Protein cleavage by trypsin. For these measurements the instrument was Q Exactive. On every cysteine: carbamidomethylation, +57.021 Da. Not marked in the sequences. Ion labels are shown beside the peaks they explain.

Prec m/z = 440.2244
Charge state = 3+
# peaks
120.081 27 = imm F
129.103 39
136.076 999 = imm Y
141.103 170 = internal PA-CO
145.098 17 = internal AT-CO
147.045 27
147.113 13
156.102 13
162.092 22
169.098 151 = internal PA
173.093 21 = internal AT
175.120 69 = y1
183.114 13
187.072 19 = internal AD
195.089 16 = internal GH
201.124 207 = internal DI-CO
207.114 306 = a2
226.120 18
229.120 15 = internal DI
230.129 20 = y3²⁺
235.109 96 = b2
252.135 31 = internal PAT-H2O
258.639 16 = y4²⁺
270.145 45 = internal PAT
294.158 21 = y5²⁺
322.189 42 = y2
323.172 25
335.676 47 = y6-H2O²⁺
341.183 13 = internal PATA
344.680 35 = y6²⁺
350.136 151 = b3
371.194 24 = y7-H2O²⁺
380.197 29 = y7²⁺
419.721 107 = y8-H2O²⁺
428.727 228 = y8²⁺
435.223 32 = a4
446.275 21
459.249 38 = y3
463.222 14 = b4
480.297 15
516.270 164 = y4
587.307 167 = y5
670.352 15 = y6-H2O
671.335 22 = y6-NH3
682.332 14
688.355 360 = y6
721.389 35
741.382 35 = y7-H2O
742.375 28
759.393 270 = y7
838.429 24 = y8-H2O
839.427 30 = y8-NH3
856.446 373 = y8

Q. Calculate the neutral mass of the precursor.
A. Computed: 1317.651 Da. Method: (m/z − 1.00728) × 3.

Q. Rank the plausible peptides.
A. YADIPATAGHFR (0.99)

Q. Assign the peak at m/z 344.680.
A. The identity of the m/z 344.680 peak is y6²⁺: the last 6 residues (TAGHFR), charge 2+.

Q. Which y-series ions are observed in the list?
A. y1, y2, y3, y4, y5, y6, y7 and y8.